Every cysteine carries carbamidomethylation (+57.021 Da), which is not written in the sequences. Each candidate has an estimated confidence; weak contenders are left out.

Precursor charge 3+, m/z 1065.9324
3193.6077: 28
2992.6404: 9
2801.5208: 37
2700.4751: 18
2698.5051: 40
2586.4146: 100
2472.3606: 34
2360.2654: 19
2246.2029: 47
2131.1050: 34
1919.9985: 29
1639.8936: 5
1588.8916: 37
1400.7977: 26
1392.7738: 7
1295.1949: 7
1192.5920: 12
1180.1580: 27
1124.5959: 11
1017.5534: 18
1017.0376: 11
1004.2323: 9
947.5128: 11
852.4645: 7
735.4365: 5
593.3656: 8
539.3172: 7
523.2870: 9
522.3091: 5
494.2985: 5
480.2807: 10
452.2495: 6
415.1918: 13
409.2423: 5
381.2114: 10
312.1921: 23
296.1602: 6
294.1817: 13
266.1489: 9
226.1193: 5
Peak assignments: y3 (381.2114) | y4 (452.2495) | y5 (523.2870) | y7 (735.4365) | y9 (947.5128) | y15 (1588.8916) | y25 (2698.5051) | y28-NH3 (2992.6404) | b3-H2O (266.1489) | b5-H2O (480.2807) | b6-H2O (593.3656) | PIT-H2O internal (294.1817) | PIT internal (312.1921) | PITIN internal (539.3172)
Sequence: VSPITINLINVLSENGRLTLTPDVIAAFSK (confidence 60%)

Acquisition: The sample is from Danio rerio. The sample: material: regenerating mandible tissue. The protein sample was treated with trypsin for digestion. Instrument = Q Exactive HF. Fragments with a clear isotope pattern were recalculated as singly charged ions.